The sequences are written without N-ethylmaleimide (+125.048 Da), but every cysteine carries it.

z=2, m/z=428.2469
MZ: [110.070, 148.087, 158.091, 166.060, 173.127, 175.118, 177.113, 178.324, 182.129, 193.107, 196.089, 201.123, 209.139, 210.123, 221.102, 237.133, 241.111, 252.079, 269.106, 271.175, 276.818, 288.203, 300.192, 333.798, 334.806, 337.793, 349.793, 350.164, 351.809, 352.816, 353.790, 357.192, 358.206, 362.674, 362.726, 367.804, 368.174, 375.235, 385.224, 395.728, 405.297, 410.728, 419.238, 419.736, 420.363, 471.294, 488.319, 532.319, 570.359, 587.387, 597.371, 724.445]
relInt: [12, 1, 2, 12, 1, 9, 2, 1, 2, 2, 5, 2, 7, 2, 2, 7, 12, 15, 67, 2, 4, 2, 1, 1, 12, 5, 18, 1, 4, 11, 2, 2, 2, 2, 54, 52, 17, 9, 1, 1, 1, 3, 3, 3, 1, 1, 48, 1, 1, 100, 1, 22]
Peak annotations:
175.118  y1
288.203  y2
375.235  y3
488.319  y4
587.387  y5
724.445  y6
362.726  y6^2
269.106  b2
368.174  b3
158.091  y1-NH3
271.175  y2-NH3
358.206  y3-NH3
471.294  y4-NH3
570.359  y5-NH3
350.164  b3-H2O
241.111  a2
419.238  p-H2O^2
419.736  p-NH3^2
173.127  int. LS-CO
201.123  int. LS
209.139  int. HV-CO
237.133  int. HV
300.192  int. VLS
110.070  immonium H
Best candidate: MHVLSIR
Confidence: high, 99%
Modifications: none; Theoretical neutral mass: 854.4796 Da; Precursor error: -0.5 ppm; Backbone bonds with an ion: 6 of 6

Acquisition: Species listed for the study: Yarrowia lipolytica and Rhodotorula toruloides. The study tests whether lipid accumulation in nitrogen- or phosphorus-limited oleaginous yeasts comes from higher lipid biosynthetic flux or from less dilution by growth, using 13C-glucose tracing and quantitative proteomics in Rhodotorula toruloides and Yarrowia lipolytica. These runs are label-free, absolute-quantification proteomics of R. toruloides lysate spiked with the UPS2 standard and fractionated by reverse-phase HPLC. Sample details: strain: IFO0880; material: cells; method: label-free data-dependent acquisition, Orbitrap Fusion Lumos. enzyme=trypsin. Ions fragmented via HCD.